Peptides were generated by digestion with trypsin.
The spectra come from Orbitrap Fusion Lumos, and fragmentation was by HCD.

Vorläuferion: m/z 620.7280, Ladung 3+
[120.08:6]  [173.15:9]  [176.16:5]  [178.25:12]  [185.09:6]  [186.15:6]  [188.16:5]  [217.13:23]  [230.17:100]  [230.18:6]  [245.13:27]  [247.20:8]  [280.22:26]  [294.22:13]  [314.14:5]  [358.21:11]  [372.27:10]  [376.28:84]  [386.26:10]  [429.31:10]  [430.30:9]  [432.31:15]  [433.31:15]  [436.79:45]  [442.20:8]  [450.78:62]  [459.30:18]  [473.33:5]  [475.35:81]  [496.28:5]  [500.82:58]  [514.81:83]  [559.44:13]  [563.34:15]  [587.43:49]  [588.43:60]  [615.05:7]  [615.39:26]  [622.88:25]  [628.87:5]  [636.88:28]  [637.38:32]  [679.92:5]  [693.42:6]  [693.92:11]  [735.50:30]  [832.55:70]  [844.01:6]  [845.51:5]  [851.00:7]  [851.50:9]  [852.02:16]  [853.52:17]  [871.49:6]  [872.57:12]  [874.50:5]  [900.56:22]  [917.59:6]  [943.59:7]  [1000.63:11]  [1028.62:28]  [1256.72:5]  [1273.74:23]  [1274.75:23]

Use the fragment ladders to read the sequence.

Neutral mass 1859.162 Da (precursor m/z 620.7280, 3+).

Reading the y ions from the C-terminus, with water plus a proton (19.018) as the start:
y1 376.28: +357.26 = K(+229.16)
y2 475.35: +99.07 = V
y3 588.43: +113.08 = L/I
y4 735.50: +147.07 = F
y5 832.55: +97.05 = P
y(n) 1273.74: +441.19 = a gap, not read here
Last y ion to whole peptide (MH+): 586.43 = K(+229.16) with the terminal +229.16

b series, reading in from the N-terminus, initial value a proton (1.007):
b1 587.43: +586.42 = K(+229.16) with the terminal +229.16
b(n) 900.56: +313.13 = a gap, not read here
b(n) 1028.62: +128.06 = Q

These steps get as far as [+229.1629]-K[+229.1629]<313.13>QPFLVK[+229.1629], leaving the gaps open. L stands for leucine or isoleucine, which have the same mass.

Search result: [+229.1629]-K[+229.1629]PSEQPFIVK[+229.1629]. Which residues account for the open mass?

PSE weighs 313.127, for the gap of 313.13.
Whole peptide: calculated 1859.149 Da, measured 1859.162.

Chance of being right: 0.99
Explained peaks: 230.17: cleaved tag; 376.28: y1; 514.81: b5++; 475.35: y2; 832.55: y5; 450.78: b4++; 588.43: y3; 587.43: b1; 637.38: y9++; 735.50: y4; 1028.62: b5; 636.88: b7++; 245.13: PF internal; 1274.75: y9 isotope; 217.13: PF-CO internal; 1273.74: y9; 900.56: b4; 563.34: b6++; 294.22: b1++; 559.44: a1; 872.57: a4; 358.21: PFI internal; 1000.63: a5; 386.26: b3++; 442.20: PSEQ internal; 615.05: parent-NH3+++; 943.59: y6-NH3; 120.08: immonium F; 693.42: b8++; 185.09: PS internal; 1256.72: y9-NH3; 314.14: PSE internal; 628.87: y9-NH3++